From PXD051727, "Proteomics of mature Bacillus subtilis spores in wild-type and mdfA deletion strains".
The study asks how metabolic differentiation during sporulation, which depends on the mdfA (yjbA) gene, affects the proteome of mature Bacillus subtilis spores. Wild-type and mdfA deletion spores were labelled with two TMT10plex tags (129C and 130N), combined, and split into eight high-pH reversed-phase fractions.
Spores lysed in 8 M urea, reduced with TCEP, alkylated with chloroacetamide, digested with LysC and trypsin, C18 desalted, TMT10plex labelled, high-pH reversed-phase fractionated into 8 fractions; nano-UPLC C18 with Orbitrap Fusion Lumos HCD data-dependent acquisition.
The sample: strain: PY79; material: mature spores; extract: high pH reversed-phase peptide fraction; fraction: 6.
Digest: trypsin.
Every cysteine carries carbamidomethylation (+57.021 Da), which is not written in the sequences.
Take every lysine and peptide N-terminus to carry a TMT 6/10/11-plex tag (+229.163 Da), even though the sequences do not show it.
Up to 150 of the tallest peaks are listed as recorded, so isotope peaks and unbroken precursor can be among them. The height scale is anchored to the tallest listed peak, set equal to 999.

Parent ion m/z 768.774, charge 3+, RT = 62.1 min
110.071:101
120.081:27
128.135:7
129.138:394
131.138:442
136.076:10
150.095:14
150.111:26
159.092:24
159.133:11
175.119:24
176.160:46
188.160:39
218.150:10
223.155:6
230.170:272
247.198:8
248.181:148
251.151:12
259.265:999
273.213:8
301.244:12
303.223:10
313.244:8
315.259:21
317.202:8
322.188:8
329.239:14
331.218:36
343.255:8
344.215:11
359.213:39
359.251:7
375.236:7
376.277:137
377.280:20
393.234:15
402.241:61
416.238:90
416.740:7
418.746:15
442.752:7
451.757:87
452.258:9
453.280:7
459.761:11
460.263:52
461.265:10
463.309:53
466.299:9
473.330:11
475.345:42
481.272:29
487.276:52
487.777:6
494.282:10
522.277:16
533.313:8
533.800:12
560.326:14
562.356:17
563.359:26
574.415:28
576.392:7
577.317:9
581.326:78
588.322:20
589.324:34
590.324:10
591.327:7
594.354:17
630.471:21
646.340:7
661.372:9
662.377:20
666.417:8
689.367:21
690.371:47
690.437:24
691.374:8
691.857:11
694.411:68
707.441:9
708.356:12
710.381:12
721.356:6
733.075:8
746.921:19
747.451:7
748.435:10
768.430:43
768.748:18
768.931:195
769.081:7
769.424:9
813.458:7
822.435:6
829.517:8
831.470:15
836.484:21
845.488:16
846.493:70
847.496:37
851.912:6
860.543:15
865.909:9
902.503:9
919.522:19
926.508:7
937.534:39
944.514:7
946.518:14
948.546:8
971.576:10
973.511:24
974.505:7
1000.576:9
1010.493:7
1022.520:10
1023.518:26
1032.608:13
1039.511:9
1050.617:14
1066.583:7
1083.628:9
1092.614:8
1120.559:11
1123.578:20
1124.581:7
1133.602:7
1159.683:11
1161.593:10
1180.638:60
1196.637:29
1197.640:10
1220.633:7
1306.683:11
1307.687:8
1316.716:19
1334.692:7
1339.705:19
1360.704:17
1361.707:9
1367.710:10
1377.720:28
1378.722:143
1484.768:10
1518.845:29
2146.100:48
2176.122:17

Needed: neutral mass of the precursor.
The m/z less the proton mass (1.00728), all multiplied by 3, is 2303.300 Da.

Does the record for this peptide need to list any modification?
No, there is none to report.

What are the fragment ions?
110.071 immonium H | 128.135 reporter | 129.138 reporter | 131.138 reporter | 223.155 y2-H2O²⁺ | 230.170 cleaved tag | 344.215 b1 | 359.251 y1-NH3 | 376.277 y1 | 377.280 y1+i | 418.746 b5²⁺ | 453.280 a2 | 460.263 b6-H2O²⁺ | 463.309 y2 | 481.272 b2 | 576.392 y3 | 594.354 b3 | 690.437 y4 | 707.441 b4 | 836.484 b5 | 860.543 y6 | 919.522 b6-H2O | 937.534 b6 | 971.576 y7-NH3 | 1032.608 b7-H2O | 1050.617 b7 | 1316.716 b9 | 1484.768 b11-NH3

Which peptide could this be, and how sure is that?
NHILETLHEQGINISK (99%)
Probable co-eluting peptide: TEQTPWWK/2 at m/z 767.42, with 562.356 y2 | 588.322 b3 | 689.367 b4 | 748.435 y3 | 845.488 y4